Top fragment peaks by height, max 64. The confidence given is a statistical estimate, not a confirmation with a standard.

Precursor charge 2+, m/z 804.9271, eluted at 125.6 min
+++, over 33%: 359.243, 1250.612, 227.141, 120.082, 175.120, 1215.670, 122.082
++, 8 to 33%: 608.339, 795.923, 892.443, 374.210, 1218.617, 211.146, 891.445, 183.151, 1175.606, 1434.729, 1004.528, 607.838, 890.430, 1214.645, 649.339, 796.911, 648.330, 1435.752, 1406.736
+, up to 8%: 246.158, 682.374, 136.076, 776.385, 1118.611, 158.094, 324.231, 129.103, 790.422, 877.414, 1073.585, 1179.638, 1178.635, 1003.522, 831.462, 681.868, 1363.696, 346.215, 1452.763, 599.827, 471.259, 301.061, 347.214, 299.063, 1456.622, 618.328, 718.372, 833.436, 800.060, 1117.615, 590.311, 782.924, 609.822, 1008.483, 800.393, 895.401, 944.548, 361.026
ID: unassigned

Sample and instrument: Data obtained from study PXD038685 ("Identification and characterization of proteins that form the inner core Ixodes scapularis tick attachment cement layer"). Organisms in this study: Ixodes scapularis and Oryctolagus cuniculus. Sample details: extract: urea protein extract, trypsin digest. The digestion used trypsin. The measurements were made on Q Exactive HF.